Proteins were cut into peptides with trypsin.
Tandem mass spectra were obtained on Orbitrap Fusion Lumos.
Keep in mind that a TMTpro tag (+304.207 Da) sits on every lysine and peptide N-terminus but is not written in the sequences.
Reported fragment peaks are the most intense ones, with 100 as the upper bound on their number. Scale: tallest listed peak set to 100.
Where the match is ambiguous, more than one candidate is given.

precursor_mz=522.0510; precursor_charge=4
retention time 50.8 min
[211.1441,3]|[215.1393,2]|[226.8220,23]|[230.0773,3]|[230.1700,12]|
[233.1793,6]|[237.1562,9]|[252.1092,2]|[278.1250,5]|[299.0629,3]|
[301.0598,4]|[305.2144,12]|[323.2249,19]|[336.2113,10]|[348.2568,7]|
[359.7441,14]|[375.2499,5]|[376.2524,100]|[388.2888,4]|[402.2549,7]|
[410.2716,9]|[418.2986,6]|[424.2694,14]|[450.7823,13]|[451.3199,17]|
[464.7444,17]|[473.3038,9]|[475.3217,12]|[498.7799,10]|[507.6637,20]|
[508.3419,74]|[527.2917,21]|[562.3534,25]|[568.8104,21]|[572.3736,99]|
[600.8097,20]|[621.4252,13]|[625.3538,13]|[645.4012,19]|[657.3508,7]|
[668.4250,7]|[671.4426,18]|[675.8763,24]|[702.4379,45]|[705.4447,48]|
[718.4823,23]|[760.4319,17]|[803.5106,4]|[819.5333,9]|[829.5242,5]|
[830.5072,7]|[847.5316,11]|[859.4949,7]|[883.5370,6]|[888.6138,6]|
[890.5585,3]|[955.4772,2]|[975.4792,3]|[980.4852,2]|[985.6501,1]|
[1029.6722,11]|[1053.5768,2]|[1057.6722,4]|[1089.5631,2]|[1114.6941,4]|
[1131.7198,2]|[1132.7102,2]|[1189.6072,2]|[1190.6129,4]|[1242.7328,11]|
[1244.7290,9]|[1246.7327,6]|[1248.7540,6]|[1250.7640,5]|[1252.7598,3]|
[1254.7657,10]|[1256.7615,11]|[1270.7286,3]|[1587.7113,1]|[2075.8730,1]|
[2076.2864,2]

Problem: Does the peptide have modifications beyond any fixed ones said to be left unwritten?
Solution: Yes. Modification entry: oxidation on M7.

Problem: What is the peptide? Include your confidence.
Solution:
1) APVVTIM[+15.9949]GHVDHGK - 99%

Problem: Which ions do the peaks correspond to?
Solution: int(TI) = 215.1393 | tag ion = 305.2144 | a1 = 348.2568 | b1 = 376.2524 | y1 = 451.3199 | b2 = 473.3038 | y6++ = 498.7799 | y2 = 508.3419 | y7++ = 527.2917 | y8-CH4SO++ = 568.8104 | b3 = 572.3736 | y8++ = 600.8097 | y9-CH4SO++ = 625.3538 | y3 = 645.4012 | y9++ = 657.3508 | b4 = 671.4426 | y4 = 760.4319 | y5 = 859.4949 | y7 = 1053.5768
Looks chimeric with: RTLATPIGK, charge 3, m/z 522.34; its peaks: y3 = 621.4252 | y4 = 718.4823 | b5 = 847.5316 | y6 = 890.5585 | b7 = 1057.6722 | b8 = 1114.6941